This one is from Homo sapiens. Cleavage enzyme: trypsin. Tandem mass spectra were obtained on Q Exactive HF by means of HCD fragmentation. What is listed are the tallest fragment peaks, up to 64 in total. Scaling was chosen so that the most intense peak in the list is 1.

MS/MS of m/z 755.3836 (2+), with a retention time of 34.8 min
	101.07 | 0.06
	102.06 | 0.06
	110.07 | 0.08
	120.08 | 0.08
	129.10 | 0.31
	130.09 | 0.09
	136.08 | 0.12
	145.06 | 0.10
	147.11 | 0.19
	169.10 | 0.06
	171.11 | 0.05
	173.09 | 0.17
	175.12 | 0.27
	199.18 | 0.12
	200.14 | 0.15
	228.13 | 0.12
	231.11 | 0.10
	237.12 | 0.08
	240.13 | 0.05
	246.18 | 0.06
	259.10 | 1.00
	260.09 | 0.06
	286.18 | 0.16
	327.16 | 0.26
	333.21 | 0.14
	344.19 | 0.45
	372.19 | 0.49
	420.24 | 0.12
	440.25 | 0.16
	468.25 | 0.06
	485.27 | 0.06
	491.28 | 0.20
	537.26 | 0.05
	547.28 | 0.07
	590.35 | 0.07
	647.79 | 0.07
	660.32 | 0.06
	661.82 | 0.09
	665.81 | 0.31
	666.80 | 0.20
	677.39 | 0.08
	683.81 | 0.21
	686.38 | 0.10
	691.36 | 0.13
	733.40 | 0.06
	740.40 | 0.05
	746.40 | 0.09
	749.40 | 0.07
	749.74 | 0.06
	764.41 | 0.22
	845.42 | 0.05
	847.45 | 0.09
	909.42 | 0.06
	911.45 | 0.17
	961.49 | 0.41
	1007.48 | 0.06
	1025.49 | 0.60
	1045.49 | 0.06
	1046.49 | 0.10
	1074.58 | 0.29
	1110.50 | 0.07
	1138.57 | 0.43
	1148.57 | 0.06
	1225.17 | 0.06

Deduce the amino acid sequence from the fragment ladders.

From precursor m/z 755.3836 and charge 2+, the neutral mass comes to 1508.753 Da.

The y ladder begins at 19.018 (water plus a proton) and is read from the C-terminus:
y1 147.11: +128.09 = K
y2 246.18: +99.07 = V
y3 333.21: +87.03 = S
y4 420.24: +87.03 = S
y5 491.28: +71.04 = A
y6 590.35: +99.07 = V
y7 677.39: +87.04 = S
y8 764.41: +87.02 = S
y9 911.45: +147.04 = M(+15.99)
y10 1025.49: +114.04 = N
y11 1138.57: +113.08 = L/I
From the last y ion to the whole peptide (MH+): 371.19 = unidentified residues

b fragments, read from the N-terminus, starting with one proton (1.007):
b2 145.06: +144.05 = perhaps G + S (order unknown)
b3 259.10: +114.04 = N
b4 372.19: +113.09 = L/I
b5 485.27: +113.08 = L/I

The steps fix <144.05>NLLNM[+15.9949]SSVASSVK, where a mass stands for residues that they leave open. Leu and Ile weigh the same, so both are written L.

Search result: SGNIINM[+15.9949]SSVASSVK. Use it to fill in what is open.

Gap 144.05 -> SG (144.053)
Peptide mass: 1508.750 Da (calculated).

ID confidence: 99%
Interpreted peaks:
- y1-H2O, 129.10
- y1-NH3, 130.09
- b2, 145.06
- y1, 147.11
- internal-VA, 171.11
- internal-NI-CO, 200.14
- internal-NI, 228.13
- a3, 231.11
- y2, 246.18
- b3, 259.10
- y3, 333.21
- a4, 344.19
- b4, 372.19
- y4, 420.24
- b5-NH3, 468.25
- b5, 485.27
- y5, 491.28
- y6, 590.35
- y7, 677.39
- y8-H2O, 746.40
- y8, 764.41
- y9-CH4SO, 847.45
- y9, 911.45
- y10-CH4SO, 961.49
- y10-H2O, 1007.48
- y10, 1025.49
- y11-CH4SO, 1074.58
- y11, 1138.57